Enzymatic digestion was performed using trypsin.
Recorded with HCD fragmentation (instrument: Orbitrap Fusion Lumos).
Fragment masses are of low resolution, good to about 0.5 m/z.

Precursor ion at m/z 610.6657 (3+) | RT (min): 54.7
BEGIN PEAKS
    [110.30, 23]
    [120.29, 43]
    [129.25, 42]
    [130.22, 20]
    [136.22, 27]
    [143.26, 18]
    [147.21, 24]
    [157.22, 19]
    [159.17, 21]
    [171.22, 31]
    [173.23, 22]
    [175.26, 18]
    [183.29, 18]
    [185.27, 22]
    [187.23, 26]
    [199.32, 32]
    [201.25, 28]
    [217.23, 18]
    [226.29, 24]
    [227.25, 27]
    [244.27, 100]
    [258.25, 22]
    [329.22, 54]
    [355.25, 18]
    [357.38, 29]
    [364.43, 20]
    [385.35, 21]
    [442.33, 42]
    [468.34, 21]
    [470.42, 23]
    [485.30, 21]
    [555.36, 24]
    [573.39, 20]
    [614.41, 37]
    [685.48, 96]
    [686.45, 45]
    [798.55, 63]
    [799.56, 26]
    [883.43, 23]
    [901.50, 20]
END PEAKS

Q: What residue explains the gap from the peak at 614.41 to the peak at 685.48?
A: The peaks are 71.07 apart, matching alanine (A) with residue mass 71.04.

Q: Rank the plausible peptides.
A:
  LGVDTSTASSLLAEQLPK	0.99

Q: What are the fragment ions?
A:
- y1-H2O, 129.25
- a2, 143.26
- y1, 147.21
- b2, 171.22
- y2-H2O, 226.29
- y2-NH3, 227.25
- y2, 244.27
- y3, 357.38
- b4, 385.35
- b5-H2O or y4-NH3, 468.34
- y4, 485.30
- b6-H2O, 555.36
- b6, 573.39
- y5, 614.41
- y6, 685.48
- y6 isotope, 686.45
- y7, 798.55
- y7 isotope, 799.56
- b10-H2O, 901.50

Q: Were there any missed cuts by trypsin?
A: None.